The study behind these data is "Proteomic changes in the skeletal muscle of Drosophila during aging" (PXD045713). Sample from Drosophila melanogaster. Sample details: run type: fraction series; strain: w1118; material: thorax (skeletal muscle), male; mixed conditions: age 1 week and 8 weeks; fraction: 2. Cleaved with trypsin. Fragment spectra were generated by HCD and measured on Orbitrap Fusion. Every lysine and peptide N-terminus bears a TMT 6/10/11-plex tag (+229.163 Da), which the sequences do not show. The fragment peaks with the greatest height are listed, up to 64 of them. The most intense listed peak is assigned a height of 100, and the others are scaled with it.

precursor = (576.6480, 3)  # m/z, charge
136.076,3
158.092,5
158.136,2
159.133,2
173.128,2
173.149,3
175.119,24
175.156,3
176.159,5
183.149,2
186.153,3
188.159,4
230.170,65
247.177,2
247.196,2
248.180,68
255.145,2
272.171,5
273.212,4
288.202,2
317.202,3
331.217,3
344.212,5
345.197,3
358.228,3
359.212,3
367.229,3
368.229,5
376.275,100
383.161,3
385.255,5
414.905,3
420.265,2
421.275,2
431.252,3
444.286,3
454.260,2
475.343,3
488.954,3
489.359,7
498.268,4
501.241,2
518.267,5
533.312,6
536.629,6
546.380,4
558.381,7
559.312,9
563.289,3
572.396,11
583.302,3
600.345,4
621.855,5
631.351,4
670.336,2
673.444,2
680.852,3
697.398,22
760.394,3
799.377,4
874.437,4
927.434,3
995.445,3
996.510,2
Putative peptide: HSESEQQTPVK (secure)
Calculated mass: 1726.9256 Da
Error: -2.0 ppm
Measured neutral mass: 1726.922 Da
Order not shown by the fragments: none
Matched peaks: y(1) +K = 376.275; y(2) +V = 475.343; y(3) +P = 572.396; y(4) +T = 673.444; b(1) +H = 367.229; b(2) +S = 454.260; b(3) +E = 583.302; b(4) +S = 670.336; b(5) +E = 799.377; b(6) +Q = 927.434; intact tag = 230.170